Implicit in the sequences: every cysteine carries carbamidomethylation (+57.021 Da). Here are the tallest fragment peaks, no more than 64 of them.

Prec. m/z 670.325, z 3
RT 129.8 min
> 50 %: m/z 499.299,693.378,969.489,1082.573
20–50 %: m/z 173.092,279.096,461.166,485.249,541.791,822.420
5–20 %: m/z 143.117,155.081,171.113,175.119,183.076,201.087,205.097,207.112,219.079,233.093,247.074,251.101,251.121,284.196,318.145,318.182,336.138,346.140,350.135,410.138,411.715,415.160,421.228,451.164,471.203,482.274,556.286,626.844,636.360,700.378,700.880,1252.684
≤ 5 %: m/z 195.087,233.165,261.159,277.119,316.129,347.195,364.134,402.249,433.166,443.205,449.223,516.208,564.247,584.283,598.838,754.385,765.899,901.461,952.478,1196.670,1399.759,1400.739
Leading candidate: EAYDMFGIIFEGHPNLR, 99%
Modifications: none
Monoisotopic mass: 2007.9513 Da
Bonds covered: 12 of 16
Measured neutral mass: 2007.953 Da
Labelled peaks: {"y8+": 969.489, "y4+": 499.299, "y6+": 693.378, "y9+": 1082.573, "b4-H2O+": 461.166, "y7+": 822.420, "internal YD": 279.096, "a2+": 173.092, "y9++": 541.791, "y8++": 485.249, "y11++": 626.844, "y5+": 636.360, "b2+": 201.087, "internal FGI": 318.182, "y11+": 1252.684, "b2-H2O+": 183.076, "b3-H2O+": 346.140, "y12++ iso1": 700.880, "y12++": 700.378, "internal GII": 284.196, "internal MFG": 336.138, "internal DMFG": 451.164, "internal DM-CO": 219.079, "y1+": 175.119, "y4-NH3+": 482.274, "internal DM": 247.074, "internal GI-CO": 143.117, "internal AYD": 350.135, "y7++": 411.715, "internal YDM": 410.138, "internal YD-CO": 251.101, "internal FG": 205.097, "internal GI": 171.113, "internal MFGI": 449.223, "y13++": 765.899, "internal IF-CO": 233.165, "y12+": 1399.759, "internal IF": 261.159, "y6++": 347.195, "y3+": 402.249, "internal GH": 195.087, "internal FE": 277.119}

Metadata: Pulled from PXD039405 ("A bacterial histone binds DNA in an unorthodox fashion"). Recorded for this sample: organism: Bdellovibrio bacteriovorus; material: cells; extract: whole cell extract; method: Q Exactive, HCD, 120 min gradient. Proteins were digested with trypsin. Fragmentation technique: HCD.